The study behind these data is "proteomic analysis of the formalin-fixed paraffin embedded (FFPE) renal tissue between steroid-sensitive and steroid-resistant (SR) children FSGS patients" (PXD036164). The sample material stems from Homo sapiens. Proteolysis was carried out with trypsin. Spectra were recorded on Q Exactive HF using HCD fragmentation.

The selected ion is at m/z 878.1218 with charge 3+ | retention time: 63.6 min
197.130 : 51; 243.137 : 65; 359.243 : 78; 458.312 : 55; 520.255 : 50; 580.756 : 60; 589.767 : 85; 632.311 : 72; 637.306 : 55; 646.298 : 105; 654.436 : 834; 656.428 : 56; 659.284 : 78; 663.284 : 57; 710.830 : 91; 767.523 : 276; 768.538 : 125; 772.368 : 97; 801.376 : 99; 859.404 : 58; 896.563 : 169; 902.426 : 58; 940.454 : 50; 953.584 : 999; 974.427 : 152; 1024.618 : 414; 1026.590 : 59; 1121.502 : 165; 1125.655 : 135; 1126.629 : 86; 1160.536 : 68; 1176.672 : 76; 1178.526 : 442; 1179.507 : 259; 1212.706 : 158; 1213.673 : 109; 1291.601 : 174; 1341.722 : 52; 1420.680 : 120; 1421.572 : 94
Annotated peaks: 359.243 (y3); 458.312 (y4); 654.436 (y6); 767.523 (y7); 896.563 (y8); 953.584 (y9); 1024.618 (y10); 1125.655 (y11); 1212.706 (y12); 659.284 (b5); 772.368 (b6); 859.404 (b7); 974.427 (b8); 1121.502 (b9); 1178.526 (b10); 589.767 (b10^2); 1291.601 (b11); 646.298 (b11^2); 710.830 (b12^2); 580.756 (b10-H2O^2); 637.306 (b11-H2O^2); 197.130 (internal PV); 243.137 (internal EL)
Best match: TFSH[Carbamidomethyl]ELSDFGLESTAGEIPVVAIR (confidence 0.50) / [Carbamidomethyl]-TFSHELSDFGLESTAGEIPVVAIR (confidence 0.15) / TFSHE[Carbamidomethyl]LSDFGLESTAGEIPVVAIR (confidence 0.05)